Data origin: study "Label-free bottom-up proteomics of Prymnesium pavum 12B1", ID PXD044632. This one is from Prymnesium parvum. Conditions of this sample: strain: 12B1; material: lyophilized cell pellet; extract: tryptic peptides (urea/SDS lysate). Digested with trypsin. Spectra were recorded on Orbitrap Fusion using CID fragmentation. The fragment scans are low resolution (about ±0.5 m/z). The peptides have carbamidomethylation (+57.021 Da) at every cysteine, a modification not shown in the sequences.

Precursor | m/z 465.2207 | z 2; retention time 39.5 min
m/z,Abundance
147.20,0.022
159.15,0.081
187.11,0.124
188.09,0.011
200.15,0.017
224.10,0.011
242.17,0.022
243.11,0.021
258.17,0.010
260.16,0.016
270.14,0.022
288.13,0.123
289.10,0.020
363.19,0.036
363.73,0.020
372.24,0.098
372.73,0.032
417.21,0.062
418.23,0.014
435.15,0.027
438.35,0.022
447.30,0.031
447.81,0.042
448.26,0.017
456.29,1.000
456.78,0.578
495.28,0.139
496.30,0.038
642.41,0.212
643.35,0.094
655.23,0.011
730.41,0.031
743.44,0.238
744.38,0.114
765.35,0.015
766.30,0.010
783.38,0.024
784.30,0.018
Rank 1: DATFGYQK (99%)
Mods: none
Precursor error: -2.4 ppm
Backbone bonds with an ion: 5 of 7
Source protein: Uncharacterized protein (AB1Y20_013387, A0AB34IGJ4)
Taxon: Prymnesium parvum
Stretches of unproven order: D1-A2, Y6-Q7
Explained peaks: 147.20 = y1; 438.35 = y3; 495.28 = y4; 642.41 = y5; 743.44 = y6; 372.24 = y6^2+; 187.11 = b2; 288.13 = b3; 435.15 = b4; 783.38 = b7; 363.19 = y6-18^2+; 270.14 = b3-18; 417.21 = b4-18; 765.35 = b7-18; 159.15 = a2; 260.16 = a3; 456.29 = parent-18^2+; 496.30 = y4 isotope; 643.35 = y5 isotope; 744.38 = y6 isotope